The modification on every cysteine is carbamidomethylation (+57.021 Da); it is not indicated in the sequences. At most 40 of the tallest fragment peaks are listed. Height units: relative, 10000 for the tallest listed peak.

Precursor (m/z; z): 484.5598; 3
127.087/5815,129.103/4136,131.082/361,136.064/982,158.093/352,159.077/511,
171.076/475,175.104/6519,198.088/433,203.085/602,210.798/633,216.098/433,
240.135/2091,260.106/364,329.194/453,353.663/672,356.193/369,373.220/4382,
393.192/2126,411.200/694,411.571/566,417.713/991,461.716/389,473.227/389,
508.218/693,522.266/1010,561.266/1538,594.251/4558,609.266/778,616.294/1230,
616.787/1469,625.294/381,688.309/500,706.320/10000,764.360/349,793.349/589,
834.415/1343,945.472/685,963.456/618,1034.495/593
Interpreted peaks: 393.192 [y3], 508.218 [y4], 609.266 [y5], 706.320 [y6], 353.663 [y6++], 834.415 [y7], 417.713 [y7++], 963.456 [y8], 1034.495 [y9], 561.266 [y10++], 625.294 [y11++], 203.085 [b2], 158.093 [y1-NH3], 688.309 [y6-H2O], 473.227 [y8-H2O++], 616.294 [y11-H2O++], 616.787 [y11-NH3++]
Plausible peptides:
* AMQSAEKPTDSMR (0.99)
Mods: none | Calculated monoisotopic mass: 1450.6544 Da | Error: +2.1 ppm | Cleavages seen: 9 of 12 | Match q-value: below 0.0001 | Order not shown by the fragments: A1-M2, S11-R13

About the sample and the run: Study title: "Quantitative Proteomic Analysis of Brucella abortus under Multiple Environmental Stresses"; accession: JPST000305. Sample origin: Brucella abortus. Sample conditions: strain: 104-M; material: cells. The peptides result from digestion with trypsin. MS instrument: Q Exactive.